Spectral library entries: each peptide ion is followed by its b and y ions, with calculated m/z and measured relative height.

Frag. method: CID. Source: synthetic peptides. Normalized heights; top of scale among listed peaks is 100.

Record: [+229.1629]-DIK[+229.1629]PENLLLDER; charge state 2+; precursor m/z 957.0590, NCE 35
304.162 20 y2
345.197 3 b1
578.342 3 b6^2
634.884 7 b7^2
691.426 3 b8^2
728.422 7 y10^2
747.968 3 b9^2
784.964 100 y11^2
805.482 13 b10^2
815.539 27 b3
870.003 7 b11^2
872.484 13 y7
912.592 3 b4
1041.635 10 b5
1098.579 30 y9
1381.846 3 b8
1455.837 7 y10
1494.930 7 b9
1568.921 3 y11
1609.957 40 b10
1738.999 10 b11

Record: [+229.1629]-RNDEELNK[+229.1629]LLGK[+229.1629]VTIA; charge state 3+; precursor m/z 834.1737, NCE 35
308.174 3 b3^2
386.271 8 b1
403.255 2 y4
500.314 6 b2
550.780 2 b7^2
615.341 75 b3
700.984 22 y9^2
729.409 61 b8^2
744.384 14 b4
758.005 34 y10^2
785.951 62 b9^2
814.547 59 y11^2
817.534 44 y6
842.493 27 b10^2
871.004 14 b11^2
873.426 20 b5
879.069 31 y12^2
930.619 37 y7
943.590 100 y13^2
986.510 6 b6
1001.103 16 y14^2
1043.703 19 y8
1049.633 17 b12^2
1058.125 12 y15^2
1099.167 5 b13^2
1100.553 9 b7
1149.691 5 b14^2
1400.960 2 y9
1515.003 2 y10

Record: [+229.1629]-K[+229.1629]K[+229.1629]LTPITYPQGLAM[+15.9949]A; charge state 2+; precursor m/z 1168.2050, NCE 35
478.233 2 y5
587.428 4 b1
606.292 1 y6
703.344 39 y7
735.505 15 b7^2
817.036 37 b8^2
865.563 2 b9^2
866.408 11 y8
929.592 33 b10^2
944.686 8 b2
958.103 47 b11^2
967.455 2 y9
1014.645 62 b12^2
1050.163 100 b13^2
1057.770 19 b3
1080.539 2 y10
1123.681 35 b14^2
1158.818 4 b4
1177.592 1 y11
1278.640 3 y12
1368.955 27 b6
1470.002 22 b7
1633.066 72 b8
1748.982 2 y14
1858.177 3 b10
1915.198 1 b11

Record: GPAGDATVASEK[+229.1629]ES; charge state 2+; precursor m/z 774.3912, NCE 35
398.167 10 b5
469.204 6 b6
489.769 2 y7^2
570.252 7 b7
575.811 1 y9^2
592.350 18 y3
633.325 10 y10^2
657.349 12 b12^2
661.836 5 y11^2
669.320 35 b8
697.354 5 y12^2
721.393 100 y4
740.357 9 b9
745.880 2 y13^2
808.425 39 y5
827.389 2 b10
879.462 78 y6
956.432 6 b11
978.531 30 y7
1079.578 22 y8
1150.615 13 y9
1265.642 5 y10
1322.664 2 y11
1393.701 3 y12

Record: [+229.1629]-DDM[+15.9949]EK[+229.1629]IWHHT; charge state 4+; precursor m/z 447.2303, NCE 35
257.124 8 y2
290.635 8 y4^2
345.197 10 b1
347.177 6 y5^2
350.873 3 y6^3
394.183 15 y3
460.224 26 b2
481.241 4 y9^3
510.599 5 b8^3
525.806 24 y6^2
547.284 100 b5^2
556.285 16 b9^3
580.263 34 y4
590.327 12 y7^2
603.826 34 b6^2
607.260 11 b3
693.347 23 y5
696.865 3 b7^2
765.395 6 b8^2

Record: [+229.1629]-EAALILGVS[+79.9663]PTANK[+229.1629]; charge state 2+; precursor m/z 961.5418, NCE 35
359.213 2 b1
376.276 16 y1
430.250 2 b2
490.319 3 y2
501.287 4 b3
561.356 2 y3
598.318 1 y9^2
614.371 8 b4
654.860 1 y10^2
662.403 2 y4
711.402 3 y11^2
727.455 11 b5
746.921 2 y12^2
759.456 16 y5
782.439 5 y13^2
840.539 12 b6
897.561 100 b7
926.455 14 y6
996.629 6 b8
1025.523 2 y7
1082.544 4 y8
1163.627 2 b9
1195.629 5 y9
1260.680 2 b10
1308.713 2 y10
1361.728 3 b11
1432.765 1 b12
1546.808 3 b13
1563.871 1 y13

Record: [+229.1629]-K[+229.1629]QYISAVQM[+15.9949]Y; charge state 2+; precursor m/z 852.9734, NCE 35
329.117 5 y2
457.175 5 y3
539.837 10 b5^2
556.244 3 y4
575.355 26 b6^2
587.428 6 b1
624.889 35 b7^2
627.281 1 y5
688.919 100 b8^2
714.313 4 y6
715.487 6 b2
762.436 57 b9^2
827.397 1 y7
878.550 6 b3
990.460 1 y8
991.634 26 b4
1078.666 8 b5
1149.703 12 b6
1248.772 41 b7
1376.830 9 b8

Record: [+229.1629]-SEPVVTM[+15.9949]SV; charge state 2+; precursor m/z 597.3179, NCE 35
205.118 8 y2
352.154 12 y3
446.245 13 b2
453.201 61 y4
543.298 2 b3
552.270 28 y5
642.366 32 b4
741.434 100 b5
748.391 12 y7
842.482 24 b6
989.518 23 b7

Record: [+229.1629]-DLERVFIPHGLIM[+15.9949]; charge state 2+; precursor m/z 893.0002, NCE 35
345.197 9 b1
449.243 4 y4
495.285 4 b6^2
551.827 4 b7^2
586.302 4 y5
587.324 7 b3
600.353 2 b8^2
668.882 22 b9^2
683.354 53 y6
697.393 27 b10^2
720.905 7 y12^2
743.425 7 b4
753.935 87 b11^2
796.439 20 y7
810.477 82 b12^2
842.493 2 b5
943.507 2 y8
989.562 11 b6
1042.575 4 y9
1102.646 100 b7
1198.677 2 y10
1199.699 4 b8
1336.757 9 b9
1440.803 7 y12
1506.863 4 b11

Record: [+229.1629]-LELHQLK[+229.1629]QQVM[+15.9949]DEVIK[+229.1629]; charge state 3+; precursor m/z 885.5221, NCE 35
376.276 67 y1
472.297 33 b2
489.360 33 y2
585.381 17 b3
588.428 33 y3
660.924 33 b7^2
717.471 67 y4
722.440 33 b4
724.953 50 b8^2
788.982 100 b9^2
832.498 50 y5
838.517 83 b10^2
846.492 17 y10^2
850.498 33 b5
912.034 17 b11^2
963.582 33 b6
969.548 67 b12^2
1035.593 33 y13^2
1083.603 50 b14^2
1092.135 17 y14^2
1140.145 33 b15^2
1156.656 17 y15^2

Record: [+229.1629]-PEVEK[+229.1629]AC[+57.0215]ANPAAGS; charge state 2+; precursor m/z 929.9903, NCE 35
402.198 10 y5
456.266 7 b2
516.241 3 y6
555.334 3 b3
587.278 15 y7
588.306 3 y10^2
636.855 11 b7^2
672.373 28 b8^2
684.377 11 b4
702.361 1 y12^2
729.395 100 b9^2
747.309 1 y8
766.882 2 y13^2
777.921 26 b10^2
813.440 57 b11^2
818.346 2 y9
848.958 88 b12^2
877.469 77 b13^2
1041.635 7 b5
1112.672 6 b6
1175.604 5 y10
1272.702 3 b7
1304.647 4 y11
1343.739 7 b8
1403.715 4 y12
1457.782 18 b9

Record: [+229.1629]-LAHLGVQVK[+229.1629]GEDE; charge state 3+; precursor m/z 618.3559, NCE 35
263.087 6 y2
276.179 20 b3^2
332.721 18 b4^2
343.254 4 b1
361.232 78 b5^2
410.766 39 b6^2
414.291 18 b2
449.151 4 y4
453.243 8 y6^2
474.795 100 b7^2
517.272 31 y7^2
524.329 39 b8^2
551.350 71 b3
566.806 12 y8^2
651.859 20 y10^2
664.434 16 b4
702.958 24 b9^2
720.388 8 y11^2
721.456 14 b5
731.469 8 b10^2
755.907 8 y12^2
795.990 8 b11^2
806.409 49 y5
820.524 16 b6
853.504 6 b12^2
905.478 39 y6
948.583 2 b7
1033.536 18 y7
1132.605 4 y8
1189.626 4 y9

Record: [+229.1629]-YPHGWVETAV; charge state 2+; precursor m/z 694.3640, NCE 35
290.171 1 y3
393.234 5 b1
419.214 1 y4
435.727 14 b5^2
485.261 22 b6^2
490.286 1 b2
518.282 1 y5
549.782 33 b7^2
600.306 30 b8^2
627.345 100 b3
635.825 53 b9^2
684.367 7 b4
870.446 10 b5
969.514 10 b6
995.495 3 y9
1098.557 4 b7

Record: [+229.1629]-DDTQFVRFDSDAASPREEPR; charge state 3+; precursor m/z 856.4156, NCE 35
272.172 21 y2
345.197 3 b1
401.214 2 y3
460.224 12 b2
506.762 24 y9^2
530.257 1 y4
546.288 4 b7^2
561.272 1 b3
607.792 13 y11^2
677.335 30 b9^2
689.330 2 b4
720.852 2 b10^2
738.839 1 y13^2
778.365 33 b11^2
783.411 2 y6
813.883 2 b12^2
836.399 40 b5
892.918 2 b14^2
935.467 2 b6
1012.517 12 y9
1019.495 2 b16^2
1054.511 14 y18^2
1084.016 12 b17^2
1091.568 2 b7
1112.025 3 y19^2
1127.544 2 y10
1148.538 100 b18^2
1197.064 6 b19^2
1214.576 6 y11
1353.664 8 b9
1555.723 10 b11